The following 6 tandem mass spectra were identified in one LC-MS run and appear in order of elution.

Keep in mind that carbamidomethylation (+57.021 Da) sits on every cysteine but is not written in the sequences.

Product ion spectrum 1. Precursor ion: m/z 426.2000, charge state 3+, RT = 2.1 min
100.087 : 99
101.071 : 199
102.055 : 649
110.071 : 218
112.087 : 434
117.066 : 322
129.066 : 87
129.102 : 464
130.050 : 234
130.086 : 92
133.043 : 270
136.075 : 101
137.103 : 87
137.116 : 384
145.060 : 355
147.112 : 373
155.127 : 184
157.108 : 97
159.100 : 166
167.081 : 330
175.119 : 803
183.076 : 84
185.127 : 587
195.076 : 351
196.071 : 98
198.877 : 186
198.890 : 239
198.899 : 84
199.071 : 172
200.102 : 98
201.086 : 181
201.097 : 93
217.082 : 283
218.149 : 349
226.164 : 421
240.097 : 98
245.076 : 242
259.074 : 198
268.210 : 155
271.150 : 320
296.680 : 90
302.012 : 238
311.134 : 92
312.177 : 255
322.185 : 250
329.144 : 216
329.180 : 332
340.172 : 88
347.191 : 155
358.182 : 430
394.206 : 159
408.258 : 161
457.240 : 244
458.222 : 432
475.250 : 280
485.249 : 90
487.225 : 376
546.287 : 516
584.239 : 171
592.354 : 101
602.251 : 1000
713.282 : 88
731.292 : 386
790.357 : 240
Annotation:
| m/z | ion |
|---|---|
| 147.112 | y1 |
| 218.149 | y2 |
| 347.191 | y3 |
| 475.250 | y4 |
| 546.287 | y5 |
| 790.357 | y7 |
| 271.150 | b2 |
| 358.182 | b3 |
| 487.225 | b4 |
| 602.251 | b5 |
| 731.292 | b6 |
| 129.102 | y1-H2O |
| 130.086 | y1-NH3 |
| 329.180 | y3-H2O |
| 457.240 | y4-H2O |
| 458.222 | y4-NH3 |
| 340.172 | b3-H2O |
| 584.239 | b5-H2O |
| 713.282 | b6-H2O |
| 311.134 | internal-EAQ-H2O |
| 329.144 | internal-EAQ |
| 101.071 | Imm-Q |
| 102.055 | Imm-E |
| 112.087 | Imm-R-NH3 |
Peptide call: RNSEDEAQEAK (confidence 90%)
Matched intensity: 48% | Cleavages seen: 9 of 10 | Organism: Homo sapiens

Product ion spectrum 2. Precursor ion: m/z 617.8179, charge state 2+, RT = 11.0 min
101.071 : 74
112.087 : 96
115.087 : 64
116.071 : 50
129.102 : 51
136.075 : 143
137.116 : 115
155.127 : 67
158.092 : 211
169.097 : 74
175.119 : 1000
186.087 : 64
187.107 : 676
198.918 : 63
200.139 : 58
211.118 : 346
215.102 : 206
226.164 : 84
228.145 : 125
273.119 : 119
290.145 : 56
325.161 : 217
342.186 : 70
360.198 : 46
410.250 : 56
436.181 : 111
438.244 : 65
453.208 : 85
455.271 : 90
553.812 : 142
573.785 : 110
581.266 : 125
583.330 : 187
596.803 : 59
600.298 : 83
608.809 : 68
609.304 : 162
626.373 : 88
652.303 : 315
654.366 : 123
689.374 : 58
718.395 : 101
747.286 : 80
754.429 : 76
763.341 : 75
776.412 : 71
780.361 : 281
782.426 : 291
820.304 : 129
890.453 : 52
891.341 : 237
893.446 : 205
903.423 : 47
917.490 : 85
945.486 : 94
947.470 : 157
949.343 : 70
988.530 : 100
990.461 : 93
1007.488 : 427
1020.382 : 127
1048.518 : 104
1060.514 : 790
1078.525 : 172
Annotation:
| m/z | ion |
|---|---|
| 175.119 | y1 |
| 290.145 | y2 |
| 453.208 | y3 |
| 581.266 | y4 |
| 652.303 | y5 |
| 780.361 | y6 |
| 893.446 | y7 |
| 1007.488 | y8 |
| 228.145 | b2 |
| 342.186 | b3 |
| 455.271 | b4 |
| 583.330 | b5 |
| 654.366 | b6 |
| 782.426 | b7 |
| 945.486 | b8 |
| 1060.514 | b9 |
| 158.092 | y1-NH3 |
| 273.119 | y2-NH3 |
| 436.181 | y3-NH3 |
| 763.341 | y6-NH3 |
| 990.461 | y8-NH3 |
| 573.785 | y9-NH3²⁺ |
| 211.118 | b2-NH3 |
| 325.161 | b3-NH3 |
| 438.244 | b4-NH3 |
| 626.373 | a6 |
| 754.429 | a7 |
| 917.490 | a8 |
| 608.809 | precursor-H2O²⁺ |
| 609.304 | precursor-NH3²⁺ |
| 101.071 | Imm-Q |
| 112.087 | Imm-R-NH3 |
| 136.075 | Imm-Y |
Peptide call: ARNLQAQYDR (confidence 99%)
Matched intensity: 65% | Cleavages seen: 8 of 9 | Organism: Homo sapiens

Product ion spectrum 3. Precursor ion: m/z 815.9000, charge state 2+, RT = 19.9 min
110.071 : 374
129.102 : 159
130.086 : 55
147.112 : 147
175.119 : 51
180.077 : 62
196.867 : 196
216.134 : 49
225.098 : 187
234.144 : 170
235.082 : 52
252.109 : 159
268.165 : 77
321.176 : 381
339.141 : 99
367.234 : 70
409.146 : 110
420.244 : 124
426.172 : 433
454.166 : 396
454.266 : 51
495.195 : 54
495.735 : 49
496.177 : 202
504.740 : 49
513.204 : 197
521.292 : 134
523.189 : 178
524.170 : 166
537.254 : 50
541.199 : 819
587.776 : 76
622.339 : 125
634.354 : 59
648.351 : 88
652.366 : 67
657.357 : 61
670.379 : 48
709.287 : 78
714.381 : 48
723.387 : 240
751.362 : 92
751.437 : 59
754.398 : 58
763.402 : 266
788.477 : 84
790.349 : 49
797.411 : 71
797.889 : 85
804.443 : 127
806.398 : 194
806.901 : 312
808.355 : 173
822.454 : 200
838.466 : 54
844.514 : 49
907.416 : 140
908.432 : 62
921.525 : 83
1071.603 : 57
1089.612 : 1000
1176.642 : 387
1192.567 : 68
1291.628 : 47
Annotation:
| m/z | ion |
|---|---|
| 147.112 | y1 |
| 234.144 | y2 |
| 321.176 | y3 |
| 420.244 | y4 |
| 521.292 | y5 |
| 622.339 | y6 |
| 723.387 | y7 |
| 822.454 | y8 |
| 921.525 | y9 |
| 1089.612 | y11 |
| 1176.642 | y12 |
| 657.357 | y13²⁺ |
| 714.381 | y14²⁺ |
| 454.166 | b4 |
| 541.199 | b5 |
| 709.287 | b7 |
| 808.355 | b8 |
| 907.416 | b9 |
| 504.740 | b10²⁺ |
| 129.102 | y1-H2O |
| 130.086 | y1-NH3 |
| 216.134 | y2-H2O |
| 804.443 | y8-H2O |
| 1071.603 | y11-H2O |
| 648.351 | y13-H2O²⁺ |
| 523.189 | b5-H2O |
| 524.170 | b5-NH3 |
| 790.349 | b8-H2O |
| 495.735 | b10-H2O²⁺ |
| 1192.567 | b12-H2O |
| 1291.628 | b13-H2O |
| 426.172 | a4 |
| 513.204 | a5 |
| 806.398 | precursor-H2O²⁺ |
| 225.098 | internal-HS |
| 252.109 | internal-NH |
| 268.165 | internal-PAV |
| 339.141 | internal-NHS |
| 367.234 | internal-PAVV |
| 110.071 | Imm-H |
| 806.901 | precursor-H2O²⁺ M+1 |
Peptide call: SDNHSPAVVTTTVSSK selected as M+1 (confidence 90%)
Matched intensity: 80% | Cleavages seen: 13 of 15 | Organism: Homo sapiens

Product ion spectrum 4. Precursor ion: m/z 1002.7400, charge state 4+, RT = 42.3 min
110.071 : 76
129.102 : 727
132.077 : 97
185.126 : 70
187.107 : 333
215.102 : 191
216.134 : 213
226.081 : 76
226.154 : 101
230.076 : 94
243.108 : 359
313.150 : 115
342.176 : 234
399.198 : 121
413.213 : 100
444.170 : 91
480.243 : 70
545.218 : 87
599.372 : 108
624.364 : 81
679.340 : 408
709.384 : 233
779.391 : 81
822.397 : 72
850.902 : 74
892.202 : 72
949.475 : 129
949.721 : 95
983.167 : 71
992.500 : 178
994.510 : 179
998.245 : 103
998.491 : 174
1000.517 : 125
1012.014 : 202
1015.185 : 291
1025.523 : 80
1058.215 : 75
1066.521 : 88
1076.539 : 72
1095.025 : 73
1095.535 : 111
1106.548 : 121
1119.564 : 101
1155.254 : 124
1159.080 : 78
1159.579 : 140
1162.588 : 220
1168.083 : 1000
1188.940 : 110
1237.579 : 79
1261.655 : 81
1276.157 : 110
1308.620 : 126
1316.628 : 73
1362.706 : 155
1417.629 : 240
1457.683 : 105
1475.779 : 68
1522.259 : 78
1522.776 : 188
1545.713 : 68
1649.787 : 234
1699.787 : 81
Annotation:
| m/z | ion |
|---|---|
| 399.198 | y3 |
| 1417.629 | y12 |
| 1545.713 | y13 |
| 1699.787 | y15 |
| 1012.014 | y18²⁺ |
| 1119.564 | y21²⁺ |
| 1168.083 | y22²⁺ |
| 1522.259 | y29²⁺ |
| 1015.185 | y29³⁺ |
| 215.102 | b2 |
| 444.170 | b4 |
| 545.218 | b5 |
| 1457.683 | b14 |
| 129.102 | y1-H2O |
| 1159.080 | y22-H2O²⁺ |
| 1159.579 | y22-NH3²⁺ |
| 187.107 | a2 |
| 998.245 | precursor-NH3⁴⁺ |
| 313.150 | internal-PSGA |
| 110.071 | Imm-H |
| 998.491 | precursor-NH3⁴⁺ M+1 |
Peptide call: DVNDTGSFKPPEVASKPSGAPIIGPKPTSQNQFSEHDK selected as M+1 (confidence 85%)
Matched intensity: 44% | Cleavages seen: 12 of 37 | Organism: Homo sapiens

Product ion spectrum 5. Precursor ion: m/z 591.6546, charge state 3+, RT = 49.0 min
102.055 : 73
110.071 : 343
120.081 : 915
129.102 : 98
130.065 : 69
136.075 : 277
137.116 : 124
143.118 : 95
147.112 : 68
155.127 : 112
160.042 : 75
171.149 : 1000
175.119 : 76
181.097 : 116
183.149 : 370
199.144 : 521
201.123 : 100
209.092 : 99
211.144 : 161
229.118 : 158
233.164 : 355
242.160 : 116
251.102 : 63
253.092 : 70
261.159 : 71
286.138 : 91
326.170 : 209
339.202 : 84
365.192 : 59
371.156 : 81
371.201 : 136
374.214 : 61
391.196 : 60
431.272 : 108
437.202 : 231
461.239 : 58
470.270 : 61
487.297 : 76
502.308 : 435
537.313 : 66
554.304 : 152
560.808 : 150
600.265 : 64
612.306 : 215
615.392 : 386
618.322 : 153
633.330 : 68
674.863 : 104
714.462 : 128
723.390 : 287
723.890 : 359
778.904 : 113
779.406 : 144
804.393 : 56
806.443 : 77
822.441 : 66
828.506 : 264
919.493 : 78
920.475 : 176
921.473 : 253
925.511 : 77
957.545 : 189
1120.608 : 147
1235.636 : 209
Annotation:
| m/z | ion |
|---|---|
| 147.112 | y1 |
| 431.272 | y3 |
| 502.308 | y4 |
| 615.392 | y5 |
| 714.462 | y6 |
| 828.506 | y7 |
| 957.545 | y8 |
| 1120.608 | y9 |
| 560.808 | y9²⁺ |
| 1235.636 | y10 |
| 618.322 | y10²⁺ |
| 674.863 | y11²⁺ |
| 723.390 | y12²⁺ |
| 199.144 | b2 |
| 129.102 | y1-H2O |
| 470.270 | y8-H2O²⁺ |
| 778.904 | y13-H2O²⁺ |
| 171.149 | a2 |
| 183.149 | internal-PL-CO |
| 201.123 | internal-VE-CO |
| 211.144 | internal-PL |
| 229.118 | internal-VE |
| 326.170 | internal-VEP |
| 102.055 | Imm-E |
| 136.075 | Imm-Y |
| 723.890 | y12²⁺ M+1 |
| 779.406 | y13-H2O²⁺ M+1 |
Peptide call: VVEPLDYENVIAQRK (confidence 99%)
Matched intensity: 56% | Cleavages seen: 12 of 14 | Organism: Homo sapiens

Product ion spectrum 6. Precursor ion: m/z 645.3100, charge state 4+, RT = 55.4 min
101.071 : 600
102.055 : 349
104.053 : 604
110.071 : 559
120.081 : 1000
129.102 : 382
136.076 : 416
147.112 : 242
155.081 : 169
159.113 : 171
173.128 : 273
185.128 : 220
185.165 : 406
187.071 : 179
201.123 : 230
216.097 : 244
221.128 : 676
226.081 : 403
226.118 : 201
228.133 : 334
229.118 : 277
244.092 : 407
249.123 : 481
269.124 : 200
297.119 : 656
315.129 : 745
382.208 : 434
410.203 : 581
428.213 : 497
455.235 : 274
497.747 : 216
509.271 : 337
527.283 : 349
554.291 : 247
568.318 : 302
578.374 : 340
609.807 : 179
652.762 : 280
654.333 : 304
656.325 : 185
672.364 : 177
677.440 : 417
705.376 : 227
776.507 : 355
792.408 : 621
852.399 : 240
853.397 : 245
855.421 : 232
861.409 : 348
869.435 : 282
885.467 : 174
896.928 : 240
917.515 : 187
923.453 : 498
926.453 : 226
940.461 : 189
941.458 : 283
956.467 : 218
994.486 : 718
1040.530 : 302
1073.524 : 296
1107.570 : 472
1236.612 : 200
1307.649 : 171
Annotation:
| m/z | ion |
|---|---|
| 147.112 | y1 |
| 455.235 | y4 |
| 568.318 | y5 |
| 705.376 | y6 |
| 792.408 | y7 |
| 923.453 | y8 |
| 994.486 | y9 |
| 497.747 | y9²⁺ |
| 1107.570 | y10 |
| 554.291 | y10²⁺ |
| 1236.612 | y11 |
| 1307.649 | y12 |
| 654.333 | y12²⁺ |
| 861.409 | y16²⁺ |
| 896.928 | y17²⁺ |
| 244.092 | b2 |
| 315.129 | b3 |
| 428.213 | b4 |
| 527.283 | b5 |
| 129.102 | y1-H2O |
| 609.807 | y11-H2O²⁺ |
| 852.399 | y16-H2O²⁺ |
| 226.081 | b2-H2O |
| 297.119 | b3-H2O |
| 410.203 | b4-H2O |
| 509.271 | b5-H2O |
| 102.055 | a1 |
| 216.097 | a2 |
| 185.128 | internal-AL |
| 187.071 | internal-AD |
| 228.133 | internal-VQ |
| 101.071 | Imm-Q |
| 104.053 | Imm-M |
| 110.071 | Imm-H |
Peptide call: ENALVQMADGNQAQ[Deamidated]LAMSHLNGHK (confidence 95%)
Matched intensity: 58% | Cleavages seen: 16 of 23 | Organism: Homo sapiens

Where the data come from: Origin (species): Homo sapiens. Recorded for this sample: strain: HEK293; material: cells; extract: total proteome; method: SILAC labelling; fraction: 04. The peptides result from digestion with trypsin. Fragmentation used: HCD.